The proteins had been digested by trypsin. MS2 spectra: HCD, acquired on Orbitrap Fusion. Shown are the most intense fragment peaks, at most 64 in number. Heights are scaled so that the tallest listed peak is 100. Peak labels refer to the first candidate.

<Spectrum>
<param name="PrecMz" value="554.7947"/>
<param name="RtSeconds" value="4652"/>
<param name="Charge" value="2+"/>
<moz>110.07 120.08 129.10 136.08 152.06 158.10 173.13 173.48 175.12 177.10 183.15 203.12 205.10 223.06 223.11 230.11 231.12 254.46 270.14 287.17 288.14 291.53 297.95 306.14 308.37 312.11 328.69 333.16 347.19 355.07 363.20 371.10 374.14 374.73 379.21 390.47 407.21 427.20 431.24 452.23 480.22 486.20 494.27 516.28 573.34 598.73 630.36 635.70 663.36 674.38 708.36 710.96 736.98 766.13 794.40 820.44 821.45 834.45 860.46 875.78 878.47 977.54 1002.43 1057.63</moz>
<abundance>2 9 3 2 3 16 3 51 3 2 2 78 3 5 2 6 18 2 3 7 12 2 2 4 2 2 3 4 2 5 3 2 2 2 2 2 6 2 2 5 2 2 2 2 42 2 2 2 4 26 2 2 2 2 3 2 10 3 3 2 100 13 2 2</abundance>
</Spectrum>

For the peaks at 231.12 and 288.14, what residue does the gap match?
A gap of 57.02 fits glycine (G), residue mass 57.02.

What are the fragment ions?
120.08  imm F
175.12  y1
177.10  int. GF-CO
203.12  a2
205.10  int. GF
231.12  b2
287.17  y5^2+
288.14  b3
306.14  int. GFT
328.69  y6-H2O^2+
363.20  y3
573.34  y5
674.38  y6
821.45  y7
860.46  y8-H2O
878.47  y8
977.54  y9

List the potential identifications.
MVGFTPLTSR [very high, 99%]

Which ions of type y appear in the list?
y1, y3, y5, y6, y7, y8 and y9.